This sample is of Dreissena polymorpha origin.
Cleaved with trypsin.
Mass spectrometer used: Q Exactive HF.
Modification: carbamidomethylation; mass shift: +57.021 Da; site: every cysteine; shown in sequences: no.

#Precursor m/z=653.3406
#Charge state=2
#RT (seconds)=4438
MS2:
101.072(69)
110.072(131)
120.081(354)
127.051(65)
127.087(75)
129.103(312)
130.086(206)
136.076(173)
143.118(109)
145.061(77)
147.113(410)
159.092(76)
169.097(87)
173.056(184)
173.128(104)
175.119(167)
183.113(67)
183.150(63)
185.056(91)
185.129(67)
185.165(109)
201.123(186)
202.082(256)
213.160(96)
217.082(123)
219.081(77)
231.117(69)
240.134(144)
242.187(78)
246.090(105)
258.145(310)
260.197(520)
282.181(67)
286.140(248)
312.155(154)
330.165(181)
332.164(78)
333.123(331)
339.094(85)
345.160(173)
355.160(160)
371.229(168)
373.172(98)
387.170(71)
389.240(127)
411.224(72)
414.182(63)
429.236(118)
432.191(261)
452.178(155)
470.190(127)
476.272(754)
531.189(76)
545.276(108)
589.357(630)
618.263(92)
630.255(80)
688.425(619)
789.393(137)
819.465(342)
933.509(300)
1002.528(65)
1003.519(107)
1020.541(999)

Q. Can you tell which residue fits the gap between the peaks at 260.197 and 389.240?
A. Spacing 129.043 -> glutamate (E), residue mass 129.043.

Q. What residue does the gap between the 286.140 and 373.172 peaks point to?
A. Subtraction gives 87.032, which matches the residue mass of serine (S) (87.032).

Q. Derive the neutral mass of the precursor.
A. It comes to 1304.667 Da, via (m/z − 1.00728) × 2.

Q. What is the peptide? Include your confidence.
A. DGISNMVISEIK (confident)

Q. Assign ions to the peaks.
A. 1020.541 -> y9 | 476.272 -> y4 | 589.357 -> y5 | 688.425 -> y6 | 260.197 -> y2 | 147.113 -> y1 | 819.465 -> y7 | 333.123 -> int(SNM) | 129.103 -> y1-H2O | 258.145 -> a3 | 933.509 -> y8 | 432.191 -> int(SNMV) | 202.082 -> int(SN) | 286.140 -> b3 | 130.086 -> y1-NH3 | 201.123 -> int(IS) | 173.056 -> b2 | 330.165 -> int(ISE) | 345.160 -> int(NMV) | 371.229 -> y3-H2O | 355.160 -> b4-H2O | 312.155 -> int(ISE-H2O) | 470.190 -> b5-NH3 | 389.240 -> y3 | 217.082 -> int(SE) | 429.236 -> int(VISE) | 185.165 -> int(VI-CO) | 1003.519 -> y9-NH3 | 246.090 -> int(NM) | 173.128 -> int(IS-CO) | 373.172 -> b4 | 213.160 -> int(VI) | 242.187 -> y2-H2O | 145.061 -> a2 | 231.117 -> int(MV) | 183.113 -> int(IS-H2O) | 1002.528 -> y9-H2O